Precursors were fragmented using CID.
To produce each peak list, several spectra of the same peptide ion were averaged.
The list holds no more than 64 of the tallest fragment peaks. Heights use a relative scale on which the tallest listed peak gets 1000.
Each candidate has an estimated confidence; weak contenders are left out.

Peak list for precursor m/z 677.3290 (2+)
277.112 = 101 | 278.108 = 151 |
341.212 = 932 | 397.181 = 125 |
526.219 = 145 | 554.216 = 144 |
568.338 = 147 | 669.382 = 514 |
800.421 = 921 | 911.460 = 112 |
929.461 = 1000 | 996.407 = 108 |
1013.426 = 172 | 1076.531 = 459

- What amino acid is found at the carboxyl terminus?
  Residue: lysine (K).

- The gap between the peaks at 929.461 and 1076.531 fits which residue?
  The difference is 147.070, which corresponds to phenylalanine (F), residue mass 147.068.

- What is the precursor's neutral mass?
  Neutral mass = 2 × (m/z − 1.00728) = 1352.643 Da.

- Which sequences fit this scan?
  GGYFEMTNLPPK
Match confidence: secure, 99%

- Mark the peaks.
  929.461: y8, 341.212: y3, 800.421: y7, 669.382: y6, 1076.531: y9, 1013.426: b9, 278.108: b3, 568.338: y5, 526.219: a5, 554.216: b5, 911.460: y8-H2O, 996.407: b9-NH3, 277.112: internal FE